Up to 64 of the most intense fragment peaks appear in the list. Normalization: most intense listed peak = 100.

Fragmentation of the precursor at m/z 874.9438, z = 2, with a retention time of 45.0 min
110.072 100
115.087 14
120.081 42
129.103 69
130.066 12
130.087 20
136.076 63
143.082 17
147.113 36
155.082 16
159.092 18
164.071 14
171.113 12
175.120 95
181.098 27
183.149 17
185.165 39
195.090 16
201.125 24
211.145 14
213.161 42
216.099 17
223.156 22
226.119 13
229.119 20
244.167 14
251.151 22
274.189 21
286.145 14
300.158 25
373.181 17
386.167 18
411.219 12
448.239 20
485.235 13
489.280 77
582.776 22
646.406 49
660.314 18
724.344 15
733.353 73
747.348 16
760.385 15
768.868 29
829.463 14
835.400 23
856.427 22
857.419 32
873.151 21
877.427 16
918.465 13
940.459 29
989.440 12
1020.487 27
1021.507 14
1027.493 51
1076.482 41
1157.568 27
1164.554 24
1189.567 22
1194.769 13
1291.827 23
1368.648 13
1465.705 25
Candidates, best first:
* VIAPGFHSSYLEAMAR - very strong, 99%
Modifications: none
Chemical formula: C79H121N21O22S
Precursor mass error: +0.8 ppm
Intensity explained: 41%
Bond coverage: 8 of 15
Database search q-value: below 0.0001
Measured neutral mass: 1747.873 Da
Fragment annotation:
110.072 100 imm H
115.087 14 unassigned
120.081 42 imm F
129.103 69 unassigned
130.066 12 unassigned
130.087 20 unassigned
136.076 63 imm Y
143.082 17 unassigned
147.113 36 unassigned
155.082 16 internal PG
159.092 18 unassigned
164.071 14 unassigned
171.113 12 unassigned
175.120 95 y1
181.098 27 unassigned
183.149 17 unassigned
185.165 39 a2
195.090 16 unassigned
201.125 24 unassigned
211.145 14 unassigned
213.161 42 b2
216.099 17 unassigned
223.156 22 unassigned
226.119 13 internal APG
229.119 20 unassigned
244.167 14 unassigned
251.151 22 unassigned
274.189 21 unassigned
286.145 14 unassigned
300.158 25 unassigned
373.181 17 unassigned
386.167 18 unassigned
411.219 12 unassigned
448.239 20 y4
485.235 13 unassigned
489.280 77 unassigned
582.776 22 y10^2
646.406 49 unassigned
660.314 18 unassigned
724.344 15 y13-H2O^2
733.353 73 y13^2
747.348 16 unassigned
760.385 15 unassigned
768.868 29 y14^2
829.463 14 unassigned
835.400 23 unassigned
856.427 22 unassigned
857.419 32 unassigned
873.151 21 unassigned
877.427 16 unassigned
918.465 13 unassigned
940.459 29 y8
989.440 12 unassigned
1020.487 27 unassigned
1021.507 14 unassigned
1027.493 51 y9
1076.482 41 unassigned
1157.568 27 unassigned
1164.554 24 y10
1189.567 22 unassigned
1194.769 13 unassigned
1291.827 23 unassigned
1368.648 13 y12
1465.705 25 y13

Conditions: Digest: trypsin. Fragmentation technique: HCD.